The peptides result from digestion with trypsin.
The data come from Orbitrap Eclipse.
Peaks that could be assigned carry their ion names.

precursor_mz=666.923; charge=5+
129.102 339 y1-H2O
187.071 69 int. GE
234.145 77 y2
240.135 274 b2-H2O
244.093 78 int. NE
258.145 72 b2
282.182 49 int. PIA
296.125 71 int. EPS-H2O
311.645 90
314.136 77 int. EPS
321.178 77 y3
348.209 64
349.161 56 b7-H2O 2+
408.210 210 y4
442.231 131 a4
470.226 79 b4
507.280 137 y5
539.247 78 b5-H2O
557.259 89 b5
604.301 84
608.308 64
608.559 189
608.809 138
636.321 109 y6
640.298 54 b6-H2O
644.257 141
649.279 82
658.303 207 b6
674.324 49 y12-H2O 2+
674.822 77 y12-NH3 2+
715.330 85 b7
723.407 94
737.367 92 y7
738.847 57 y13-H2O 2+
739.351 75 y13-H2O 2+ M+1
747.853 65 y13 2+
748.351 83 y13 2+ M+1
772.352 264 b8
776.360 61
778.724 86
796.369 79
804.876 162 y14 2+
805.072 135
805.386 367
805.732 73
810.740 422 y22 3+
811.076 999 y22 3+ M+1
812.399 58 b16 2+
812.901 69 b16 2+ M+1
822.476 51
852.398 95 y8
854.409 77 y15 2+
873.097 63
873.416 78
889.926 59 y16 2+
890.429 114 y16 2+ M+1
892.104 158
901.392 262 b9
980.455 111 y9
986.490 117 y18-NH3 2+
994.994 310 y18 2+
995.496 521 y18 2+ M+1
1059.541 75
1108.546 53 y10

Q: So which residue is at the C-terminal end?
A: K = lysine.

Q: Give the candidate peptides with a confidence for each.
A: KEPDSTGGEPSEKPIAVNEQEKQDTEVSSSK (almost certain, 99%)

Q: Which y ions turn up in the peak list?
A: y2, y3, y4, y5, y6, y7, y8, y9, y10, y13, y14, y15, y16, y18 and y22.

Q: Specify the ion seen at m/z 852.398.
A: The m/z 852.398 peak is y8, meaning the last 8 residues (DTEVSSSK), charge 1+.